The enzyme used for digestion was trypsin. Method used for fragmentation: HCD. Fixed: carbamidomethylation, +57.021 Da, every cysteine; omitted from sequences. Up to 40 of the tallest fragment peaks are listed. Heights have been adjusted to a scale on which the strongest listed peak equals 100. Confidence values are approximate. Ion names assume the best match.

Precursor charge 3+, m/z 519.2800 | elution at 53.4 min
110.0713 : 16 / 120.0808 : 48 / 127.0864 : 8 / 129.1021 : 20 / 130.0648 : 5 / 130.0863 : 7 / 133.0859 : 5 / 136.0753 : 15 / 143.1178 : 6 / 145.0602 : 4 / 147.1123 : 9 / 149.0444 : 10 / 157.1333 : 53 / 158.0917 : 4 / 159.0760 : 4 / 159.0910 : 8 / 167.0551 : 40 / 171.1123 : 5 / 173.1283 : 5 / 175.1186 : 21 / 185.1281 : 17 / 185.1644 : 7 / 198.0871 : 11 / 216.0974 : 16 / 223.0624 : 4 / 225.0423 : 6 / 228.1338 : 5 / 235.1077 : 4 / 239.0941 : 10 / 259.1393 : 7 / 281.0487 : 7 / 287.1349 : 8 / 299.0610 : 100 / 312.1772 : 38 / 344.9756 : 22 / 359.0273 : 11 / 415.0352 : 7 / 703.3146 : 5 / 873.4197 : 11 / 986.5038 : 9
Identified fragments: a2 157.1333, Imm-F 120.0808, y2 312.1772, y1 175.1186, b2 185.1281, Imm-H 110.0713, ASG internal 216.0974, y7 873.4197, ASG-H2O internal 198.0871, y8 986.5038, ASGA internal 287.1349, y5 703.3146, GAV internal 228.1338, y1-NH3 158.0917
Peptide matches:
  AIASGAVLGLFEDHR, highly likely, 85%
Mods: none
Formula: C69H110N20O21
Error: +1.8 ppm
Precursor neutral mass: 1554.818 Da
Peptide ends: one end was not made by the enzyme